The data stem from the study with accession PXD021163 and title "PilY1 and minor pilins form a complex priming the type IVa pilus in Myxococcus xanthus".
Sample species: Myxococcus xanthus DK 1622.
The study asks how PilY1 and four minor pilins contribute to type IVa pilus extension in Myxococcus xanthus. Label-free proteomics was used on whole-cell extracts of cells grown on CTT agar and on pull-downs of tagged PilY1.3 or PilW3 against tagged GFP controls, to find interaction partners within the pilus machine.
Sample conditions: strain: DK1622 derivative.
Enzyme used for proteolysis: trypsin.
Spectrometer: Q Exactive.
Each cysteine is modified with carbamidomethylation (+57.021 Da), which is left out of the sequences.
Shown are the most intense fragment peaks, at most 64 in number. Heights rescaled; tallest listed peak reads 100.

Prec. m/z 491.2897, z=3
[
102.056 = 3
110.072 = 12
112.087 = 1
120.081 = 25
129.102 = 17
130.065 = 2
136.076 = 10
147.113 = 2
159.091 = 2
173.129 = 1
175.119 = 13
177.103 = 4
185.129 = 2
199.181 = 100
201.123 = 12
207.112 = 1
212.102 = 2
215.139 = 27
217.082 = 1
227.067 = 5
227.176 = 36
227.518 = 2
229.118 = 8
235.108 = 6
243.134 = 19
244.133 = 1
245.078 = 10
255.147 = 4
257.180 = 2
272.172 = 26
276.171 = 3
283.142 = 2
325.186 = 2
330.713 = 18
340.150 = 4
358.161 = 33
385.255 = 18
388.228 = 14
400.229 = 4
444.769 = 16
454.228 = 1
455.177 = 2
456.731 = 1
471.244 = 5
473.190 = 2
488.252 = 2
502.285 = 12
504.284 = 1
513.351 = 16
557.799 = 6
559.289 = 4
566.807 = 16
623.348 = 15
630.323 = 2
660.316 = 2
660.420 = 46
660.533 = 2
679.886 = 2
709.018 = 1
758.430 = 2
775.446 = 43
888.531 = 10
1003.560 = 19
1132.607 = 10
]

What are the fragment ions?
y1+ (175.12), y2+ (272.17), y3+ (385.26), y4+ (513.35), y4++ (257.18), y5+ (660.42), y5++ (330.71), y6+ (775.45), y6++ (388.23), y7+ (888.53), y7++ (444.77), y8+ (1003.56), y8++ (502.29), y9+ (1132.61), y9++ (566.81), y10++ (623.35), y11++ (679.89), b2+ (227.18), y2-NH3+ (255.15), y9-H2O++ (557.80), a2+ (199.18), int(DL-CO) (201.12), int(IE-CO) (215.14), int(ED-CO) (217.08), int(ED-H2O) (227.07), int(DL) (229.12), int(IE) (243.13), int(ED) (245.08), int(FK) (276.17), int(IED-H2O) (340.15), int(IED) (358.16), int(LIED) (471.24), int(EDLN[Deamidated]) (473.19), int(LN[Deamidated]FK) (504.28), Imm-E (102.06), Imm-R-NH3 (112.09), Imm-F (120.08)

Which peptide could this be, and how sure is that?
LLIEDLN[Deamidated]FKLPR
Conf.: 0.99

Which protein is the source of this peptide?
Energy-dependent translational throttle protein EttA (mac1, Q1DEU5), residues 339 to 350.